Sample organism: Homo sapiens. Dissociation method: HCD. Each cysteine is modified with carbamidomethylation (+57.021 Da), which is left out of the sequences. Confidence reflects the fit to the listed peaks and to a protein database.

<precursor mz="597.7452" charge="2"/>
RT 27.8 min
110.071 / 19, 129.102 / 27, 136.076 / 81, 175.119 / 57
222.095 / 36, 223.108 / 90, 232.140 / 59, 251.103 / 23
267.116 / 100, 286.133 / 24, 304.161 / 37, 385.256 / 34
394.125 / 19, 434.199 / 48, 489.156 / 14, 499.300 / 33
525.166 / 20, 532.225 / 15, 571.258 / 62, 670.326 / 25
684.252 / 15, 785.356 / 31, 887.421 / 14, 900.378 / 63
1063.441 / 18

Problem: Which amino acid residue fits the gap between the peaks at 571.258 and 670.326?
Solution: Peak-to-peak difference 99.068; matches valine (V), residue mass 99.068.

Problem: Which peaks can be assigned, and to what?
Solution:
110.071 immonium H
136.076 immonium Y
175.119 y1
232.140 y2
267.116 a2
286.133 y5^2+
394.125 int(YDD)
434.199 y4
525.166 b4
532.225 y9^2+
571.258 y5
670.326 y6
785.356 y7
900.378 y8
1063.441 y9

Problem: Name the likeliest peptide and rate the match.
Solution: MYDDVHSDGR (0.99)

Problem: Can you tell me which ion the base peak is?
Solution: The peak at m/z 267.116 is assigned to a2, which represents the first 2 residues (MY), charge 1+, minus CO.